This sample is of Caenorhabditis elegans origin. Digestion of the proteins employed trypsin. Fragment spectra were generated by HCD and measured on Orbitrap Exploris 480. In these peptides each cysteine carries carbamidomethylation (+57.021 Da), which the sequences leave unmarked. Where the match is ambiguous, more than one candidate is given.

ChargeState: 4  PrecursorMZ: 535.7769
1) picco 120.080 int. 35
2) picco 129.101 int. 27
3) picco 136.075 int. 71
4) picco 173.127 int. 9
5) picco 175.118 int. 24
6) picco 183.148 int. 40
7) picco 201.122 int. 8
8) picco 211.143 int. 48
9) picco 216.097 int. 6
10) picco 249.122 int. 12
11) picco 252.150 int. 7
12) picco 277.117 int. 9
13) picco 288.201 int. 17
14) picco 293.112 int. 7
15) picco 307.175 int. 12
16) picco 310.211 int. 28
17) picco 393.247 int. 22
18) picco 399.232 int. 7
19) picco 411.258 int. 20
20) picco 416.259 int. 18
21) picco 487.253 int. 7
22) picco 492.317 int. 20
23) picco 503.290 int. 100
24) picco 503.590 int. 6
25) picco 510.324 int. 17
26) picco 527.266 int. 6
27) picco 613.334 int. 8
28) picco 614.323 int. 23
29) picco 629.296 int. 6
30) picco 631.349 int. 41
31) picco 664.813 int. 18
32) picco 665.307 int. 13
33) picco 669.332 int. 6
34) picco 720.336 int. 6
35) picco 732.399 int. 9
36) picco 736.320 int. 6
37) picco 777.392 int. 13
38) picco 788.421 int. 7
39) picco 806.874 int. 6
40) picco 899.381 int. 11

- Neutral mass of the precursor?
  By the relation M = (m/z − 1.00728) × 4, M is 2139.078 Da.

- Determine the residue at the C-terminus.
  Arginine, i.e. R.

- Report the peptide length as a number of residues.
  It contains 18 residues.

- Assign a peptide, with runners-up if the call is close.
  PLVTVYDEKYEATQSQIR
Estimated confidence: 99%

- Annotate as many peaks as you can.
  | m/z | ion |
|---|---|
| 136.075 | Imm-Y |
| 173.127 | internal VT-CO |
| 175.118 | y1+ |
| 183.148 | a2+ |
| 201.122 | internal VT |
| 211.143 | b2+ |
| 216.097 | internal QS |
| 252.150 | y4++ |
| 288.201 | y2+ |
| 293.112 | internal YE |
| 307.175 | y5-H2O++ |
| 310.211 | b3+ |
| 393.247 | b4-H2O+ |
| 399.232 | y3-NH3+ |
| 411.258 | b4+ |
| 416.259 | y3+ |
| 492.317 | b5-H2O+ |
| 503.290 | y4+ |
| 510.324 | b5+ |
| 613.334 | y5-H2O+ |
| 614.323 | y5-NH3+ |
| 631.349 | y5+ |
| 669.332 | b11++ |
| 732.399 | y6+ |
| 788.421 | b7+ |
| 806.874 | y13-H2O++ |